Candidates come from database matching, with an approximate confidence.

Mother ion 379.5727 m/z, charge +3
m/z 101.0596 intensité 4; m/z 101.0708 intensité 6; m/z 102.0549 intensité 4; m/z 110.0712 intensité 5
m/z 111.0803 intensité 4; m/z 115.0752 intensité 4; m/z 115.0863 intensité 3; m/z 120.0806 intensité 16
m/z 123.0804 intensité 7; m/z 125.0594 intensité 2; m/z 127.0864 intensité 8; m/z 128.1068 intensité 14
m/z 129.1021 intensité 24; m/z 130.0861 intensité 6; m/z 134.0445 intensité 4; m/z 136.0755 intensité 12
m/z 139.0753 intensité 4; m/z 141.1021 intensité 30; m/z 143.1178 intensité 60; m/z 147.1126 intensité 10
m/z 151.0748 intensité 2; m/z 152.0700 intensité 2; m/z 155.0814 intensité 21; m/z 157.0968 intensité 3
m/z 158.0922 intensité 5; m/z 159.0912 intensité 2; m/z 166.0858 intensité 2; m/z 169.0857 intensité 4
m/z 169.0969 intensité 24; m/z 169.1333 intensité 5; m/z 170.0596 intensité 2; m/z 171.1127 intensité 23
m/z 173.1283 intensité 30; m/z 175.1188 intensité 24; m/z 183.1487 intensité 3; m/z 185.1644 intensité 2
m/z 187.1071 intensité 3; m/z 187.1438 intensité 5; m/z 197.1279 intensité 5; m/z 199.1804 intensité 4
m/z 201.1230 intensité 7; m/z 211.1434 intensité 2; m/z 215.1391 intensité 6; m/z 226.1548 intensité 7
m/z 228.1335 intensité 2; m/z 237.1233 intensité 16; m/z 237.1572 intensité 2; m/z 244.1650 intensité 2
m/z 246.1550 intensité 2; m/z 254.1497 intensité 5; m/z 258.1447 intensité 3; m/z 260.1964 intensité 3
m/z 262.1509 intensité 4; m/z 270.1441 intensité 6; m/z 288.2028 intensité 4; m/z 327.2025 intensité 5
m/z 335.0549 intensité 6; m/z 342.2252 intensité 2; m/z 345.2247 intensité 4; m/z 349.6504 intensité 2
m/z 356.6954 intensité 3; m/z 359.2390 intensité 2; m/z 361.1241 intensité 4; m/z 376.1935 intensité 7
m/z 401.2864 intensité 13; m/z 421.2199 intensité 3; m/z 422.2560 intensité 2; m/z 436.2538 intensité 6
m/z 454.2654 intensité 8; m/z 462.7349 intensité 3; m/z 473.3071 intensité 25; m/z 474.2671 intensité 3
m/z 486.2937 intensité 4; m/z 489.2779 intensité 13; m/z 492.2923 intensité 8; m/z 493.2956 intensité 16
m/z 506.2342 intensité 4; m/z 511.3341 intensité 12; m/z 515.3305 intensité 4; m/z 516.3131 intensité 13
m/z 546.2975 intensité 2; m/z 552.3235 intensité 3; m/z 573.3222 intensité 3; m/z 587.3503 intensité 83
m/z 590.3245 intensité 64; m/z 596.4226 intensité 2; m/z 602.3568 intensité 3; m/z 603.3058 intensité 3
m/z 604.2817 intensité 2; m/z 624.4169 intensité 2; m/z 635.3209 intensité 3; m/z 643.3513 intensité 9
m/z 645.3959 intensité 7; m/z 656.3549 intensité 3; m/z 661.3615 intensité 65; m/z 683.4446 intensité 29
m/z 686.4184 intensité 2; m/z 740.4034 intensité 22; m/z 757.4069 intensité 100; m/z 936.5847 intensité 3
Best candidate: TVGPVPLPTKK 0.90
Modified residues: none
Monoisotopic mass: 1135.6965 Da
Error: -0.2 ppm
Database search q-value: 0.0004
Neutral mass: 1135.696 Da
Order not shown by the fragments: T1-V2, P4-V5, P6-L7, P8-K10
Marked peaks: 173.1283 (a2), 683.4446 (y6), 473.3071 (y4), 129.1021 (y1-H2O), 147.1126 (y1), 454.2654 (b5), 201.1230 (b2), 130.0861 (y1-NH3), 436.2538 (b5-H2O), 936.5847 (y9), 258.1447 (b3), 342.2252 (y6^2+), 237.1572 (y4^2+)

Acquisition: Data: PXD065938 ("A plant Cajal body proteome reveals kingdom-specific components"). The sample was taken from Nicotiana benthamiana. Sample conditions: material: leaf nuclear fractions and isolated Cajal bodies; extract: fluorescence-activated sorted nuclei and particles, crosslink reversed; method: label-free, Orbitrap Exploris 480, top20 HCD; pooled peak list. Proteins were subjected to digestion with trypsin. Where isotope peaks gave a fragment's charge, it was converted to its singly charged m/z.